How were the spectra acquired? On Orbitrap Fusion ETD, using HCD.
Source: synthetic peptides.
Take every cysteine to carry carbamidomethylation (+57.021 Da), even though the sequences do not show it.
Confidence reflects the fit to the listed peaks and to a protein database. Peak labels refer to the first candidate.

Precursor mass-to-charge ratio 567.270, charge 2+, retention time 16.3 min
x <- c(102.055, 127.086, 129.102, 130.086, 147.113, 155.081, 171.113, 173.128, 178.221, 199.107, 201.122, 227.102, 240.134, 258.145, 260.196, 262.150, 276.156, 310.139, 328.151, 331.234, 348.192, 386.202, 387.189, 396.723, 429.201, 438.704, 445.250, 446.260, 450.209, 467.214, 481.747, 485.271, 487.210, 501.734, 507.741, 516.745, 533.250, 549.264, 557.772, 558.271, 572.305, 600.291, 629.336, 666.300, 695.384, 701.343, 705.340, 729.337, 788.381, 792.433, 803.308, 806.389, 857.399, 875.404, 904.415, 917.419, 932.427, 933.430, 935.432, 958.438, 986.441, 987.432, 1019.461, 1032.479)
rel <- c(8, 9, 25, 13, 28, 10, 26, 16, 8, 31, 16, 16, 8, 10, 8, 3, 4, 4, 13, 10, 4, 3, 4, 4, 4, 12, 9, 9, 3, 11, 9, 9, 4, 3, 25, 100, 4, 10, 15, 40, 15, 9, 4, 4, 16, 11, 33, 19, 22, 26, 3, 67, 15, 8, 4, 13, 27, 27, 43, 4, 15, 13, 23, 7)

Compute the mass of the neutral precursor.
The m/z less the proton mass (1.00728), all multiplied by 2, is 1132.525 Da.

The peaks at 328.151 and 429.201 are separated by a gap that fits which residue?
That is a gap of 101.050, so it matches threonine (T) (residue mass 101.048).

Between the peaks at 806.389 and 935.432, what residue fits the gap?
They sit 129.043 apart, and that matches glutamate (E) (residue mass 129.043).

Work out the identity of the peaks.
102.055,immonium E
129.102,y1-H2O
130.086,y1-NH3
147.113,y1
171.113,a2
199.107,b2
227.102,internal PE
260.196,y2
310.139,b3-H2O
328.151,b3
331.234,y3
429.201,b4
446.260,y4
507.741,y10-H2O++
516.745,y10++
705.340,y7
788.381,y8-H2O
803.308,b8
806.389,y8
917.419,y9-H2O
935.432,y9
987.432,b10
1032.479,y10

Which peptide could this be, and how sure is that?
TPETGSDDAIK (high, 99%)

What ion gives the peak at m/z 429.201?
m/z 429.201 is due to b4, that is, the first 4 residues (TPET), charge 1+.

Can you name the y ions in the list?
y1, y2, y3, y4, y7, y8, y9 and y10.

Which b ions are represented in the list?
b2, b3, b4, b8 and b10.